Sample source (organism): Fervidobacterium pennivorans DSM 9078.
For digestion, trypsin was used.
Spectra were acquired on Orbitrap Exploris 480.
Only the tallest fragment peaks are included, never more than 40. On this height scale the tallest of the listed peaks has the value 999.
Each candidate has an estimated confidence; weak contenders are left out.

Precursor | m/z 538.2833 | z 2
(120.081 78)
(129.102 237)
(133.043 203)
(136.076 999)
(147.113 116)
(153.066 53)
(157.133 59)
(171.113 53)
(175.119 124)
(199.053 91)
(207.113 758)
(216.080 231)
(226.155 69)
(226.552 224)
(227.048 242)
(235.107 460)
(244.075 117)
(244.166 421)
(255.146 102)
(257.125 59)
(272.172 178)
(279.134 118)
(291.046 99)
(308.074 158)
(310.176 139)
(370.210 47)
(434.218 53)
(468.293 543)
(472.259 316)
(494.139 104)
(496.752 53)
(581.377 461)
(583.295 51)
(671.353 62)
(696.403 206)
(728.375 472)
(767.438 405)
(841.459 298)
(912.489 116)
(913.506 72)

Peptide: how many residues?
A total of 10 residues.

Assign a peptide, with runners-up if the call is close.
YALGAQPMPK
Estimated probability: 0.99
Runners-up: none in contention

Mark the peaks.
y1-H2O+ 129.102
imm. Y 136.076
y1+ 147.113
LG internal 171.113
a2+ 207.113
y2-H2O+ 226.155
b2+ 235.107
y2+ 244.166
GAQ internal 257.125
LGAQ internal 370.210
y4+ 472.259
y5-NH3+ 583.295
y6+ 671.353
y7+ 728.375
y8+ 841.459
y9+ 912.489

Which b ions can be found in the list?
b2.

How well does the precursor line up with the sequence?
Against the calculated m/z of 538.2839, the error is -1.1 ppm.

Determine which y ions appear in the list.
y1, y2, y4, y6, y7, y8 and y9.